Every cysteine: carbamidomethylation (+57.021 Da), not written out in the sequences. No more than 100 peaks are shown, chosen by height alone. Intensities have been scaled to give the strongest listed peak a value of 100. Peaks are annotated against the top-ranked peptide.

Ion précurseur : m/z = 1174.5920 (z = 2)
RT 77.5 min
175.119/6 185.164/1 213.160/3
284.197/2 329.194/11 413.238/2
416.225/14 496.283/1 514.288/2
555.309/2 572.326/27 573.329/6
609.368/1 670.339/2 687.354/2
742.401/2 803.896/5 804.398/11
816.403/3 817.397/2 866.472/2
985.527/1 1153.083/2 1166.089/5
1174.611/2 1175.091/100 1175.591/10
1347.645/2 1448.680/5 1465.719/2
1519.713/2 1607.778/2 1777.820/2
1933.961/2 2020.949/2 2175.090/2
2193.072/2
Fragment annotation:
y1 175.119
y3 329.194
y4 416.225
y5 572.326
y6 687.354
y7 816.403
y15^2+ 803.896
b2 213.160
b3 284.197
b4 413.238
b5 514.288
b7 742.401
b10 985.527
b5-18 496.283
b6-18 609.368
b9-18 866.472
a2 185.164
prec-17^2+ 1166.089
y5 isotope 573.329
Proposed peptides: {"VLAETLDAATGTFLEEDRSPGR": "secure, 99%"}
Mods: none; Formula: C100H162N28O37; Calculated mass: 2347.1656 Da; Precursor error: +1.7 ppm; Intensity explained: 39%; Measured neutral mass: 2347.169 Da; Order not fixed by the main ion series: V1-L2, L6-D7, A8-T10, G11-E15, P20-G21

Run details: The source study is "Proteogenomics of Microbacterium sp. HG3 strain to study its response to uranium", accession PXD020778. Sample from Microbacterium sp. Recorded for this sample: strain: HG3. The sample was digested using trypsin. Instrument = Q Exactive HF.